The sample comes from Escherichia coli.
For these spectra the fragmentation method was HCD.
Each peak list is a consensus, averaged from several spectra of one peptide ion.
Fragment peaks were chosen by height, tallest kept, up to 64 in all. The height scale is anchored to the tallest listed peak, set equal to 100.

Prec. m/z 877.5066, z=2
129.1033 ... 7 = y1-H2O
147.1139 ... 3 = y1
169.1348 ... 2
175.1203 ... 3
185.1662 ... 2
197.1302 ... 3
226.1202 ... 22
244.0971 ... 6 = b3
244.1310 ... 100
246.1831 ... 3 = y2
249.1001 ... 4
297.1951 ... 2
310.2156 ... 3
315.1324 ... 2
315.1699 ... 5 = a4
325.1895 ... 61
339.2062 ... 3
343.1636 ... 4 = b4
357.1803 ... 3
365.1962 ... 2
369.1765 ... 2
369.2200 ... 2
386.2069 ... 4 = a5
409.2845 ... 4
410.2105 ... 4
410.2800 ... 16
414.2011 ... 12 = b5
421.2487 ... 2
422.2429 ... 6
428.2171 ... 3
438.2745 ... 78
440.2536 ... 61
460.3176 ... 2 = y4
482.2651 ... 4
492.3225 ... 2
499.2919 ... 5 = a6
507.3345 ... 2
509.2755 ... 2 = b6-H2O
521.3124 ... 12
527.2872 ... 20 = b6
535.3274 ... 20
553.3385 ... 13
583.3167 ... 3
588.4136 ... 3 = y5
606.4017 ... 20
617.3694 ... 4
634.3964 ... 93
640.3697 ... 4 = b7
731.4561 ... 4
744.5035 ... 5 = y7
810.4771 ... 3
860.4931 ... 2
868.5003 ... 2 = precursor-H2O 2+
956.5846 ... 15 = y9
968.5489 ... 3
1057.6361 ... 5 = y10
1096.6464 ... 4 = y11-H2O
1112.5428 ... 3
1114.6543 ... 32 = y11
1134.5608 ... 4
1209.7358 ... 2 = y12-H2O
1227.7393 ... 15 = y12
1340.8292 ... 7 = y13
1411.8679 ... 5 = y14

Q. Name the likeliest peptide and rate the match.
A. GADVALIGTPDGVKTIVK
Confidence: 0.99
Runners-up: -

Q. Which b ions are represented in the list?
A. b3, b4, b5, b6 and b7.

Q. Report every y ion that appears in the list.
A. y1, y2, y4, y5, y7, y9, y10, y11, y12, y13 and y14.

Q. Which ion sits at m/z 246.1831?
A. The peak at m/z 246.1831 belongs to y2, i.e. the last 2 residues (VK), charge 1+.

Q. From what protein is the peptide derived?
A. Ribose-5-phosphate isomerase A (rpiA, P0A7Z0), residues 202 to 219.